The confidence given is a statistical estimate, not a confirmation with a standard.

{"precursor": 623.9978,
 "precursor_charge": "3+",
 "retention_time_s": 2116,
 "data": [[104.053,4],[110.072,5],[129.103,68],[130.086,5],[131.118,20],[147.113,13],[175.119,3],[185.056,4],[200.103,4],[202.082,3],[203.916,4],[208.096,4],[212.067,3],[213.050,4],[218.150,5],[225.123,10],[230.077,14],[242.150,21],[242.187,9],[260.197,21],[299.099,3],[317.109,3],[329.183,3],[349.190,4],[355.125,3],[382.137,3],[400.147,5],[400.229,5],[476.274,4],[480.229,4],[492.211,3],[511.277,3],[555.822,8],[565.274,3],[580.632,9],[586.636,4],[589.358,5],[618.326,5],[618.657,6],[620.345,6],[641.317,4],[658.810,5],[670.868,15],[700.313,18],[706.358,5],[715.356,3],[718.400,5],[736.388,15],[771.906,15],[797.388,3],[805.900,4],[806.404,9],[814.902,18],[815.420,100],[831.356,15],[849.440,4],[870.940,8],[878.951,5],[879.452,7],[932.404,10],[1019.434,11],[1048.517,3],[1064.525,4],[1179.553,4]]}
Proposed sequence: LKAQLHDTNMELTDLK, 99%
PTMs: none
Chemical formula: C80H136N22O27S
Monoisotopic mass: 1868.9666 Da
Precursor mass error: +2.7 ppm
Bond coverage: 12 of 15
From protein: Protein phosphatase 1 regulatory subunit 12A (PPP1R12A, O14974)
Residues: 946-961
Taxon: Homo sapiens
Precursor neutral mass: 1868.972 Da
Assigned peaks:
  129.103 y(1)-H2O
  260.197 y(2)
  814.902 y(14)²⁺
  147.113 y(1)
  242.187 b(2)
  879.452 y(15)²⁺ 13C
  618.657 parent-NH3³⁺ 13C
  130.086 y(1)-NH3
  878.951 y(15)²⁺
  658.810 y(11)²⁺
  618.326 parent-NH3³⁺
  718.400 y(6)
  110.072 imm(H)
  589.358 y(5)
  706.358 y(12)-H2O²⁺
  849.440 y(7)
  104.053 imm(M)
  641.317 b(11)²⁺
  476.274 y(4)
  1179.553 y(10)
  805.900 b(14)²⁺
  1064.525 y(9)
  511.277 b(9)²⁺
  715.356 y(12)²⁺
  797.388 b(14)-NH3²⁺

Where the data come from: Origin (species): Homo sapiens. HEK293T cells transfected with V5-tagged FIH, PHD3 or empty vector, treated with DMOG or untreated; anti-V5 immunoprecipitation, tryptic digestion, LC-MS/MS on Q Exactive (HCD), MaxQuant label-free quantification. Sample conditions: strain: HEK293T; medium: DMEM with 10% fetal calf serum and 2 mM glutamine; method: Q Exactive, HCD, label-free. Protein digestion was performed with trypsin. Spectra were acquired by HCD fragmentation.